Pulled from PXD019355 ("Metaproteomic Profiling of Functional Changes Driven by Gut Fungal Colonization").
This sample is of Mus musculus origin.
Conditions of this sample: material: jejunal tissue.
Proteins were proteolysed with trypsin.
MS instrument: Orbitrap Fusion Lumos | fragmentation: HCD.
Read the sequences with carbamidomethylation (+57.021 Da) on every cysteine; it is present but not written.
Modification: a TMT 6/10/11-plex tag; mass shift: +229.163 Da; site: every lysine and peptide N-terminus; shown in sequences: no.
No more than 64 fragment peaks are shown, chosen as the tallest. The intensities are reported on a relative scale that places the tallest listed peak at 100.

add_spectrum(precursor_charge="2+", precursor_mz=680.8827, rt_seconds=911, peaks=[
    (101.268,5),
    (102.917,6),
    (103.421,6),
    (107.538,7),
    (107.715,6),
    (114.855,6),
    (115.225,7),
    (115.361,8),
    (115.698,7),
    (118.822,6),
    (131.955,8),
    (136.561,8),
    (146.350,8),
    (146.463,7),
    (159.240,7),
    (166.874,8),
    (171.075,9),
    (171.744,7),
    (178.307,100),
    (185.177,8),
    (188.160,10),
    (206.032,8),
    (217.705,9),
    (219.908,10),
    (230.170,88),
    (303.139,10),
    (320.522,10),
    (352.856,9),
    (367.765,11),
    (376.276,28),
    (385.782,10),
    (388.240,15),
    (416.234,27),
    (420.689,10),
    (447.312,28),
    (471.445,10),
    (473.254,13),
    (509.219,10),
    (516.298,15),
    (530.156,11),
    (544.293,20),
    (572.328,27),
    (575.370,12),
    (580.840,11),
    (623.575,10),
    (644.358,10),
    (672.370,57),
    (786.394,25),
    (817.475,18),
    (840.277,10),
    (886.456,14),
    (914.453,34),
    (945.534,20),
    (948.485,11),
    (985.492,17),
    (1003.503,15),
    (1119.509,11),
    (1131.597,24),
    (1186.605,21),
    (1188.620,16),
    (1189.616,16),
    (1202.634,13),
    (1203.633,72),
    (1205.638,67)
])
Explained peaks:
230.170,cleaved tag
376.276,y1
388.240,a2
416.234,b2
447.312,y2
473.254,b3
516.298,a4
544.293,b4
575.370,y3
672.370,precursor-NH3(2+)
786.394,b6
817.475,y5
886.456,a7
914.453,b7
945.534,y7
985.492,b8
Call: GEGAQNQAK (99%)
Formula: C51[13C]8H99N15[15N]2O19
Calculated mass: 1359.7512 Da
Error: -0.3 ppm
Backbone bonds with an ion: 6 of 8
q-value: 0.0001
Protein match: Ribosome-binding protein 1 (Rrbp1, Q99PL5)
Measured neutral mass: 1359.751 Da